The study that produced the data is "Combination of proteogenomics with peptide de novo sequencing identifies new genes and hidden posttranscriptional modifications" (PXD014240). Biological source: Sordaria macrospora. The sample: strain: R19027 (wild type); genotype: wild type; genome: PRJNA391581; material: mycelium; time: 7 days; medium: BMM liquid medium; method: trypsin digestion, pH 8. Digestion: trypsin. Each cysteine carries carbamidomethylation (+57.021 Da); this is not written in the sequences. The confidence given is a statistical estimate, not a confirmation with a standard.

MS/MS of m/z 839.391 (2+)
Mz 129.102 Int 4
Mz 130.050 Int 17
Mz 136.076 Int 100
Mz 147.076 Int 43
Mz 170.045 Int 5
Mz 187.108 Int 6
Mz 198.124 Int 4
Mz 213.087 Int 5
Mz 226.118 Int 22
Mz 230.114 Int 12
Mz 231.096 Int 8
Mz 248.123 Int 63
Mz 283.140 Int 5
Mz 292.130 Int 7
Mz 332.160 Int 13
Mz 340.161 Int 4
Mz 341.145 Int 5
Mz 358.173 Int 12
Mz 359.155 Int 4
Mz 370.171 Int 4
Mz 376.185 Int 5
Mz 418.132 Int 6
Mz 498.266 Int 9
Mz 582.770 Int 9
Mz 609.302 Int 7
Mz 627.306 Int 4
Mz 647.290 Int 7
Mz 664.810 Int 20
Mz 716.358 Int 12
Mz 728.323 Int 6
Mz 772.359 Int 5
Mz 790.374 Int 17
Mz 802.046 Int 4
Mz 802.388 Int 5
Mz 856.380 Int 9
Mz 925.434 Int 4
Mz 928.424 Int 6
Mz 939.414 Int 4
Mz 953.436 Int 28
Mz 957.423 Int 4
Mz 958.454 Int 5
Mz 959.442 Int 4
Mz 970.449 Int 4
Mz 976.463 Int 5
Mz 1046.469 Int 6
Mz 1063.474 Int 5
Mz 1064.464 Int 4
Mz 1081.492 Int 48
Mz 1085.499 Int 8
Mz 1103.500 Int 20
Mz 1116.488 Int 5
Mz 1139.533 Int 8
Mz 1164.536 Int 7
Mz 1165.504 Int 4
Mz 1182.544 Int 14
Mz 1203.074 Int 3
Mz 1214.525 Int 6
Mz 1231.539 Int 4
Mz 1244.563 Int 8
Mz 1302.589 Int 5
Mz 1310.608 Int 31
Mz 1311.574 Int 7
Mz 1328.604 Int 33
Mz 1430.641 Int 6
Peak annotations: y1 +Q = 147.08, y2 +T = 248.12, y3 +Q = 376.19, y7 = 959.44, y8 +S = 1046.47, y9 +G = 1103.50, y10 +Q = 1231.54, y11 +P = 1328.60, y11^2 = 664.81, b2 +VS = 187.11, b9 = 976.46, b10 +Y = 1139.53, b11 +Y = 1302.59, b12 +Q = 1430.64, y1-NH3 = 130.05, y2-H2O = 230.11, y2-NH3 = 231.10, y3-H2O = 358.17, y3-NH3 = 359.16, y9-H2O = 1085.50, y10-NH3 = 1214.53, y11-H2O = 1310.61, y11-NH3 = 1311.57, b3-H2O = 332.16, b9-H2O = 958.45, internal-PQ-CO = 198.12, internal-PQ = 226.12, internal-PQG = 283.14, internal-YQ = 292.13, internal-PQGS = 370.17, internal-PQGSK = 498.27, internal-PQGSKE = 627.31, imm Y = 136.08
First choice: VSYPQGSKEYYQTQ [99%]
Mods: none; Chemical formula: C75H108N18O26; Calculated monoisotopic mass: 1676.7682 Da; Backbone bonds with an ion: 11 of 13; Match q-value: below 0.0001; Protein: Glutathione S-transferase (SMACR_04477, A0A8S9A1Q6); Protein's organism: Sordaria macrospora; Neutral mass: 1676.767 Da; Specificity: one end was not made by the enzyme; Residues whose order the peaks leave open: V1-S2, K8-E9